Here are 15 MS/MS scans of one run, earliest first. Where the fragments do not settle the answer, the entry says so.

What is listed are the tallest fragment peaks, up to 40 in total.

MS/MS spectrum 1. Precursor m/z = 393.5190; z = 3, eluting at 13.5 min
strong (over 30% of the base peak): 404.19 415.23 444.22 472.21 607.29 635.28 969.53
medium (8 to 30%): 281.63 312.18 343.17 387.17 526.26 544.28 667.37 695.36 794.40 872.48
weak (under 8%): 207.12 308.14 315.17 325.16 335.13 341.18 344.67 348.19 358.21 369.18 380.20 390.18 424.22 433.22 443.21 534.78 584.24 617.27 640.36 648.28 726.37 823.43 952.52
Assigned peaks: y3 at 358.21, y4 at 415.23, y5 at 544.28, b3 at 343.17, b4 at 472.21, b5 at 635.28, y3-NH3 at 341.18, y5-H2O at 526.26, b3-H2O at 325.16, b5-H2O at 617.27, a3 at 315.17, a4 at 444.22, a5 at 607.29
Sequence: GREEYEGPNK 0.99

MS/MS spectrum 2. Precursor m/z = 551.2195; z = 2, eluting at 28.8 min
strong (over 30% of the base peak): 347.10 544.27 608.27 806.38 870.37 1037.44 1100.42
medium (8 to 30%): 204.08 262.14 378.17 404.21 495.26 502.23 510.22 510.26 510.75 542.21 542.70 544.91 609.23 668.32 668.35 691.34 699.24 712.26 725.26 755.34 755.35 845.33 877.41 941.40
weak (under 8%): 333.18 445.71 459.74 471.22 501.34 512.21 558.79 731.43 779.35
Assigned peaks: y2 at 262.14, y3 at 333.18, y4 at 404.21, y6 at 608.27, y7 at 755.34, y7++ at 378.17, y8 at 870.37, y9 at 941.40, b3 at 347.10, y6-CH4SO at 544.27, y7-CH4SO at 691.34, a2 at 204.08, precursor-H2O++ at 542.21, precursor-NH3++ at 542.70
Sequence: C[Carbamidomethyl]ADFGM[Oxidation]AADK 0.99

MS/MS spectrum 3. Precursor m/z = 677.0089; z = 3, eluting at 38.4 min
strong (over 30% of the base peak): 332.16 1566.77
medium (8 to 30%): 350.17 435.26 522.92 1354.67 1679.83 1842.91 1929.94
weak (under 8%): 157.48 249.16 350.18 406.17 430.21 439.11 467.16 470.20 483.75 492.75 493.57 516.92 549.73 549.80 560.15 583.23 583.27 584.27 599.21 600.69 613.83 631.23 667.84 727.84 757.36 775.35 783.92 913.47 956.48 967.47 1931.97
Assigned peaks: y8 at 913.47, y9++ at 492.75, y12 at 1354.67, y14 at 1566.77, y15 at 1679.83, y16 at 1842.91, y17 at 1929.94, b3 at 350.17, y9-NH3 at 967.47, y9-H2O++ at 483.75, y17-H2O++ at 956.48, b3-H2O at 332.16, internal-PDEQI at 583.27
Sequence: VSYIPDEQIAQGPENGRR 0.90

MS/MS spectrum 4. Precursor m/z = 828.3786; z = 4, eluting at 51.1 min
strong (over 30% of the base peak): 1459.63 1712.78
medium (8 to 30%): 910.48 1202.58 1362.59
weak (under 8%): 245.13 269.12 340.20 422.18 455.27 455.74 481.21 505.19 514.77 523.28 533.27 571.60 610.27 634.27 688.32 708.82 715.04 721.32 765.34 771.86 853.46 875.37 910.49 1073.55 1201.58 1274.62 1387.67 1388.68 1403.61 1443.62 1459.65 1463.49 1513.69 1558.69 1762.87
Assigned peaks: b2 at 245.13, b4 at 455.27, b10 at 853.46, b11 at 910.48, b12 at 1073.55, b13 at 1202.58, b15 at 1387.67, y28-H2O++ at 1362.59
Sequence: FPPLGGGGGIGYEANPGVPPATMSGSM[Oxidation]MGSDMVR 0.20 or FPPLGGGGGIGYEANPGVPPATMSGSMM[Oxidation]GSDMVR 0.20 or FPPLGGGGGIGYEANPGVPPATM[Oxidation]SGSMMGSDMVR 0.10 or FPPLGGGGGIGYEANPGVPPATMSGSMMGSDM[Oxidation]VR 0.10
Positional isomers that this scan does not fully resolve.

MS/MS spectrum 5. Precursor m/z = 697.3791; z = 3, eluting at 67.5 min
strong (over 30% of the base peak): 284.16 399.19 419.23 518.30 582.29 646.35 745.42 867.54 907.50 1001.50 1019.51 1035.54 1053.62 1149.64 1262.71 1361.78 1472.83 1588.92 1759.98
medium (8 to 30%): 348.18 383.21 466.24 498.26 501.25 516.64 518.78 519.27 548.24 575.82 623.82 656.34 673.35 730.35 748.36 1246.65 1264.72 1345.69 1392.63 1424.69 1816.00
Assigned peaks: y5 at 419.23, y6 at 518.30, y7 at 646.35, y8 at 745.42, b3 at 284.16, b7 at 748.36, b10 at 1019.51, b12 at 1246.65, b13 at 1345.69, y11-H2O at 1053.62, b7-H2O at 730.35, b10-H2O at 1001.50, internal-PSFSE at 548.24
Sequence: VPSFSETLSALNVVQVAGGSK 0.90
Looks chimeric with: ESIGNVQVLLEYHIAYLK [z=3] - y7 at 907.50, y9 at 1149.64, y13 at 1588.92, y15 at 1759.98

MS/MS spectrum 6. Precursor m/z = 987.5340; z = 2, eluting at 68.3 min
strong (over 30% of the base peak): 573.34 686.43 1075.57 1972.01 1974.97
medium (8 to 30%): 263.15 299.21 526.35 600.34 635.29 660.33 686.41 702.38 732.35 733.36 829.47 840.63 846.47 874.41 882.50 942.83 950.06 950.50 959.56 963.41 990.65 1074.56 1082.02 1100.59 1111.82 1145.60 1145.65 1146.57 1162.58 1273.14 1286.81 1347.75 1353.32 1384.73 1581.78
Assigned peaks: y5 at 573.34, y6 at 686.43, y8 at 959.56, y9 at 1074.56, y10 at 1145.60, b8 at 829.47, b9-H2O at 882.50
Sequence: VISTDLSIADC[Carbamidomethyl]LLPITSR 0.60

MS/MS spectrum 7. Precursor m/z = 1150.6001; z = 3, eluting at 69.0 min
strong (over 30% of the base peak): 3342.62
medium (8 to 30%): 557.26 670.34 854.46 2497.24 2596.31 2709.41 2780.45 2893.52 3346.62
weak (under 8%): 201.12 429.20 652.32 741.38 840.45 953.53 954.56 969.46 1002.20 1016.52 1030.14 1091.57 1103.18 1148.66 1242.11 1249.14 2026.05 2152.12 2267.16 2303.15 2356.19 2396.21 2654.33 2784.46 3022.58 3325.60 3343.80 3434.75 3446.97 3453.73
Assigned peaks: y18 at 2267.16, y19 at 2396.21, y20 at 2497.24, y20++ at 1249.14, y21 at 2596.31, y22 at 2709.41, y23 at 2780.45, y24 at 2893.52, b4 at 429.20, b5 at 557.26, b6 at 670.34, b7 at 741.38, b8 at 854.46, b9 at 953.53, b22-H2O++ at 1242.11, a2 at 201.12
Sequence: DLEAQIAIVTENQALQQQLHQEQEQLYLR 0.90

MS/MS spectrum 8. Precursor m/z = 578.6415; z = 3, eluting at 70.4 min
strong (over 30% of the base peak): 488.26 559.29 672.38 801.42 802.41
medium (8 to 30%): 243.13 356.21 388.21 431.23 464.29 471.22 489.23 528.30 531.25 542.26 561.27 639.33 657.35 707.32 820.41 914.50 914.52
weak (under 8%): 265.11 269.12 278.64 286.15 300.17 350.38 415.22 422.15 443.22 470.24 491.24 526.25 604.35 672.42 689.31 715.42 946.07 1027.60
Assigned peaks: y4 at 491.24, y6 at 707.32, y7 at 820.41, b2 at 243.13, b4 at 415.22, b8 at 914.50, b9 at 1027.60, y6-H2O at 689.31, y7-H2O at 802.41, b5-NH3 at 526.25, b12-NH3++ at 657.35
Sequence: EIATQKSRLSESQEK 0.90

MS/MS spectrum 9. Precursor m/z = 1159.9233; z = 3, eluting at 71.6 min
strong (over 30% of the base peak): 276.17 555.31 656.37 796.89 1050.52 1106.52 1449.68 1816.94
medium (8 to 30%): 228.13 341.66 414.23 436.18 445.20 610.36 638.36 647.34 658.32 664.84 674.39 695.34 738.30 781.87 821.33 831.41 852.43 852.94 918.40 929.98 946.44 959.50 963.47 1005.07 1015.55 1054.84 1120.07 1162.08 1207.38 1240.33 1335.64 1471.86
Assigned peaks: y2 at 276.17, y6 at 674.39, y11 at 1106.52, y14 at 1335.64, y16 at 1449.68, y17++ at 781.87, y18++ at 831.41, b5 at 555.31, b6 at 656.37, b16 at 1816.94, b6-H2O at 638.36, internal-IGG at 228.13
Sequence: EAQLLTLQNTSEFDILVIGGGATGSGC[Carbamidomethyl]ALDAVTR 0.90

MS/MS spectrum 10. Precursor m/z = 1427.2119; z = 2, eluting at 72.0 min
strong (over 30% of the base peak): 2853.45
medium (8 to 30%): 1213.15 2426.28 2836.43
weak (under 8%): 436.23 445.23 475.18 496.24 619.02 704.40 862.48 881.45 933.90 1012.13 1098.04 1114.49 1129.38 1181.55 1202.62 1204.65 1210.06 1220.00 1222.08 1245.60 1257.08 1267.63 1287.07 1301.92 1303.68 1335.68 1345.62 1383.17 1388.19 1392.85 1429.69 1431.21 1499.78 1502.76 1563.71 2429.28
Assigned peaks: y6 at 704.40, y12 at 1335.68, precursor at 2853.45
Sequence: C[Carbamidomethyl]LLGLSEQLLNNYSSEITNSETLVR 0.60

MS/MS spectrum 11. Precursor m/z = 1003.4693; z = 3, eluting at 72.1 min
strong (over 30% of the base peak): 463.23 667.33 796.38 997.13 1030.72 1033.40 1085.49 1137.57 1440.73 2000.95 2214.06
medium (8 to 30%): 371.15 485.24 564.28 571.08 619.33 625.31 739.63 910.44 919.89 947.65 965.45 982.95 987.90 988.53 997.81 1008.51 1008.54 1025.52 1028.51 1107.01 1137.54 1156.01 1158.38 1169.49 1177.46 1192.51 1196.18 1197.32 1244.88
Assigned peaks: y4 at 463.23, y6 at 667.33, y7 at 796.38, y9 at 1008.51, y10 at 1137.57, y17-NH3++ at 982.95, precursor-NH3+++ at 997.81
Sequence: LDLNGNTLGEEGC[Carbamidomethyl]EQLQEVLEGFNMAK 0.60

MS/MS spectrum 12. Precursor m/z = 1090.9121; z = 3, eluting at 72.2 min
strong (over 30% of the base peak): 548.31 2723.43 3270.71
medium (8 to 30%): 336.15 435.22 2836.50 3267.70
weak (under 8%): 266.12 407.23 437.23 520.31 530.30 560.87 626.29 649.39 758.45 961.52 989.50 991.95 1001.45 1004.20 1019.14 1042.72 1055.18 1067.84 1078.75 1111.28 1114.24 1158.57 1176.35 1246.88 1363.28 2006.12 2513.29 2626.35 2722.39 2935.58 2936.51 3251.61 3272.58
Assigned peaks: y12++ at 649.39, y22 at 2513.29, y23 at 2626.35, y24 at 2723.43, y25 at 2836.50, y26 at 2935.58, b3 at 336.15, b4 at 435.22, b5 at 548.31, b7 at 758.45, b5-H2O at 530.30, a4 at 407.23, a5 at 520.31, precursor at 3270.71
Sequence: TYAVIPLNDEC[Carbamidomethyl]GIIEWVNNTAGLRPILTK 0.60

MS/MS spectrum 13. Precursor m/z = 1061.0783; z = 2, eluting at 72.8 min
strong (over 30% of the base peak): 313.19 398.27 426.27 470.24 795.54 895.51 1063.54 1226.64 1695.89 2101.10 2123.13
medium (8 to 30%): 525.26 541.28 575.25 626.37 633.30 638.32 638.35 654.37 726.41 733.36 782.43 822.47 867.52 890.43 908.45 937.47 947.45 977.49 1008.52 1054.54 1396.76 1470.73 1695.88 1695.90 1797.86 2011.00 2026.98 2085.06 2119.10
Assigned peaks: y10 at 1226.64, y12 at 1396.76, y15 at 1695.88, b4 at 313.19, b5 at 426.27, b7 at 654.37, b9 at 782.43, b10 at 895.51, a7 at 626.37, a10 at 867.52, internal-PMAGI at 470.24
Sequence: IAAGLPMAGIPFLTTDLTYR 0.90

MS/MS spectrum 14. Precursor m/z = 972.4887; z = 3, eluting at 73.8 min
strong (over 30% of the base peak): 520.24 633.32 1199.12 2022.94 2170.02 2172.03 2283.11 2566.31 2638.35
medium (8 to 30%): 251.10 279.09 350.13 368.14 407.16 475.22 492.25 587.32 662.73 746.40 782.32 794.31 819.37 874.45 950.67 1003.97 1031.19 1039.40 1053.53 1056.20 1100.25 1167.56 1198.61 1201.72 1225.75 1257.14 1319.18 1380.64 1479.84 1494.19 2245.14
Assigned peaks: y16 at 2022.94, y17 at 2170.02, y18 at 2283.11, y19++ at 1198.61, y21 at 2566.31, y22++ at 1319.18, b2 at 279.09, b3 at 350.13, b4 at 407.16, b5 at 520.24, b6 at 633.32, b7 at 746.40, a2 at 251.10, y19++ M+1 at 1199.12
Sequence: DYAGLILFLEEDHYLAPDFYHVFK 0.90

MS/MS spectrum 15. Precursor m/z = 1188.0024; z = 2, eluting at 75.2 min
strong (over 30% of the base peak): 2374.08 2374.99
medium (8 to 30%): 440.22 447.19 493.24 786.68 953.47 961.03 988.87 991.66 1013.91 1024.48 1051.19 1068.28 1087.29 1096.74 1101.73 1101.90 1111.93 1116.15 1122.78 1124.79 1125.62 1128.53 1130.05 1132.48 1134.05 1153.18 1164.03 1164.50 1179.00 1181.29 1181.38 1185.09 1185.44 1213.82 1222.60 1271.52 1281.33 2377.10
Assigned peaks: y4 at 493.24, y9 at 1128.53, b4 at 447.19, b9 at 1132.48, precursor-H2O++ at 1179.00, precursor at 2374.99
Sequence: DPFSFDFFEDPFEDFFGNR 0.60

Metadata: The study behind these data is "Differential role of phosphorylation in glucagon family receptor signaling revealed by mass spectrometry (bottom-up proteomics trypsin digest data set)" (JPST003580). Sample organism: Homo sapiens. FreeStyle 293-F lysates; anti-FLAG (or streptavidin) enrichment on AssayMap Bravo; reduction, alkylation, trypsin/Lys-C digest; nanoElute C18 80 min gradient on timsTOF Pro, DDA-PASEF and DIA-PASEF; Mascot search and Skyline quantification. Conditions of this sample: strain: FreeStyle 293-F; material: cells; treatment: biotinylated GCGR agonist; dose: 1 µM; time: 10 min. The proteins were cleaved with trypsin.